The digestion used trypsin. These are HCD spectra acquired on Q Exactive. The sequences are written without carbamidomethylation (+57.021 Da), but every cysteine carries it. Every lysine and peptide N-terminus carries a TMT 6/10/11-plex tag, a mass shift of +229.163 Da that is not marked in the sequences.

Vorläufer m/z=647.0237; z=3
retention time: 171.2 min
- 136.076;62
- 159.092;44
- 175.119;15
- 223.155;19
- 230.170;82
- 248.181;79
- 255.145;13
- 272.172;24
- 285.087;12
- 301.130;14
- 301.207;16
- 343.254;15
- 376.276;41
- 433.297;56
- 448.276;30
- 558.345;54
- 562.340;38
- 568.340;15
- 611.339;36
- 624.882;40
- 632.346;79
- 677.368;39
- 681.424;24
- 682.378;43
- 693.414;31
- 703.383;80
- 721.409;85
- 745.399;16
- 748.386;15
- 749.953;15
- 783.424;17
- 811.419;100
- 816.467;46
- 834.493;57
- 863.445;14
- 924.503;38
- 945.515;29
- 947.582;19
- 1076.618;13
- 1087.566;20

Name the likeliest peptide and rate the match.
ITNYLLEWDEGK, firm

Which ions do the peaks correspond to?
imm Y at 136.08, imm W at 159.09, cleaved tag at 230.17, b1 at 343.25, y1 at 376.28, y2 at 433.30, b3 at 558.35, y3 at 562.34, y4 at 677.37, a4 at 693.41, b4 at 721.41, y10++ at 748.39, b5 at 834.49, y5 at 863.45, b6 at 947.58, b7 at 1076.62, y7-H2O at 1087.57

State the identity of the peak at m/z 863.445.
Ion: y5. m/z: 863.445. Corresponds to the last 5 residues (WDEGK), charge 1+.